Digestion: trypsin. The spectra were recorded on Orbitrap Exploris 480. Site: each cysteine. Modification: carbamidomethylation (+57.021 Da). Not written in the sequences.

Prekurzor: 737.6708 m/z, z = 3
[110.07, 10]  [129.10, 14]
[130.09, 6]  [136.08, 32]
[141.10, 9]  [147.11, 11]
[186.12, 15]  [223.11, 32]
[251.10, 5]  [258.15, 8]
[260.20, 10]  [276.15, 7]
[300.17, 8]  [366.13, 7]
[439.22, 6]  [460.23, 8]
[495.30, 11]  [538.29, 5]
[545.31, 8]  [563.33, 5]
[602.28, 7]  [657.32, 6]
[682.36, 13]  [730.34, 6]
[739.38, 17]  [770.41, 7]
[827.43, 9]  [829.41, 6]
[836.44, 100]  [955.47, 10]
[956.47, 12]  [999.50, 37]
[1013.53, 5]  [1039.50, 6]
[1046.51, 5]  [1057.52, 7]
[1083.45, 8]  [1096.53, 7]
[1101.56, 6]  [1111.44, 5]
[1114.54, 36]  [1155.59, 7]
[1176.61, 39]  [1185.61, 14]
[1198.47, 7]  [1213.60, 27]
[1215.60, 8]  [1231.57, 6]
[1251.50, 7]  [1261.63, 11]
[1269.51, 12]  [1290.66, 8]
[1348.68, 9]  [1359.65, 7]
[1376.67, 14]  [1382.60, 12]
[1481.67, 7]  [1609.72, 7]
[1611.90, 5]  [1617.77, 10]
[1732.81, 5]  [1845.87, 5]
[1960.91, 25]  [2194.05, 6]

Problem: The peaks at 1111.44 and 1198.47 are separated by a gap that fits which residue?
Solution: They sit 87.03 apart, and that matches serine (S) (residue mass 87.03).

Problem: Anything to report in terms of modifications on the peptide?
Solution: No, none to report.

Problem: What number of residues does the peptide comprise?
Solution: It contains 18 residues.

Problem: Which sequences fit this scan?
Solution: SYDLDHQDHSALVQYYEK
Probability: 99%

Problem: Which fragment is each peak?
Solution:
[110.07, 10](immonium H)  [129.10, 14](y1-18)
[130.09, 6](y1-17)  [136.08, 32](immonium Y)
[141.10, 9](n/a)  [147.11, 11](y1)
[186.12, 15](n/a)  [223.11, 32](a2)
[251.10, 5](b2)  [258.15, 8](y2-18)
[260.20, 10](n/a)  [276.15, 7](y2)
[300.17, 8](n/a)  [366.13, 7](b3)
[439.22, 6](y3)  [460.23, 8](n/a)
[495.30, 11](n/a)  [538.29, 5](n/a)
[545.31, 8](n/a)  [563.33, 5](n/a)
[602.28, 7](y4)  [657.32, 6](n/a)
[682.36, 13](n/a)  [730.34, 6](y5)
[739.38, 17](n/a)  [770.41, 7](n/a)
[827.43, 9](n/a)  [829.41, 6](y6)
[836.44, 100](n/a)  [955.47, 10](n/a)
[956.47, 12](n/a)  [999.50, 37](n/a)
[1013.53, 5](y8)  [1039.50, 6](n/a)
[1046.51, 5](n/a)  [1057.52, 7](n/a)
[1083.45, 8](a9)  [1096.53, 7](n/a)
[1101.56, 6](n/a)  [1111.44, 5](b9)
[1114.54, 36](n/a)  [1155.59, 7](n/a)
[1176.61, 39](n/a)  [1185.61, 14](n/a)
[1198.47, 7](b10)  [1213.60, 27](n/a)
[1215.60, 8](n/a)  [1231.57, 6](n/a)
[1251.50, 7](b11-18)  [1261.63, 11](n/a)
[1269.51, 12](b11)  [1290.66, 8](n/a)
[1348.68, 9](n/a)  [1359.65, 7](n/a)
[1376.67, 14](n/a)  [1382.60, 12](b12)
[1481.67, 7](b13)  [1609.72, 7](b14)
[1611.90, 5](n/a)  [1617.77, 10](y13)
[1732.81, 5](y14)  [1845.87, 5](y15)
[1960.91, 25](y16)  [2194.05, 6](n/a)